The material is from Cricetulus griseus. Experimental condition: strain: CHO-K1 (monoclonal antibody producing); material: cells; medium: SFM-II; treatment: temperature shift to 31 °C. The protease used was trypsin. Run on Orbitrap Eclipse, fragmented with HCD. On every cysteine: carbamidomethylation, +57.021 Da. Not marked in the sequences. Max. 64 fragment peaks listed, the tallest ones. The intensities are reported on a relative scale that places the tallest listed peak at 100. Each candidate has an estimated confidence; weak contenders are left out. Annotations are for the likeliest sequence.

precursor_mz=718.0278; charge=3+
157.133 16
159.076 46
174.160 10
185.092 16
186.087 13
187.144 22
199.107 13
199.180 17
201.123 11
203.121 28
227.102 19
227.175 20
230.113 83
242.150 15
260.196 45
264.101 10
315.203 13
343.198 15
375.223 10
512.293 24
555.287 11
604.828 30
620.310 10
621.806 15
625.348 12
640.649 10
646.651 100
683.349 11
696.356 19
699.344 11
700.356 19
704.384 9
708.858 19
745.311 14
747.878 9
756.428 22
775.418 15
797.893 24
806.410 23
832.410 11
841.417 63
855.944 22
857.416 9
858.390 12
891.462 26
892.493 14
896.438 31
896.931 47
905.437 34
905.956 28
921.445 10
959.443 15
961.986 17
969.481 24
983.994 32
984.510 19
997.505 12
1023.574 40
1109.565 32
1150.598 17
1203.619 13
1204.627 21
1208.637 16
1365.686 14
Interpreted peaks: y2 260.196, y3 375.223, y9 1150.598, y11 1365.686, y11^2 683.349, y13^2 797.893, y14^2 841.417, y15^2 905.437, y16^2 961.986, y17^2 997.505, b2 159.076, b3 230.113, b4 343.198, y14-H2O^2 832.410, y15-H2O^2 896.438, y15-NH3^2 896.931, a4 315.203
Best hit: SAALQSTQSQEEFKLEDLK
P(correct): 90%
Chemical formula: C92H150N24O35
Monoisotopic mass: 2151.0695 Da
Precursor error: -3.7 ppm
Matched intensity: 35%
Observed mass: 2151.062 Da
Order not fixed by the main ion series: S1-A2, T7-Q8, S9-Q10, E11-E16, L18-K19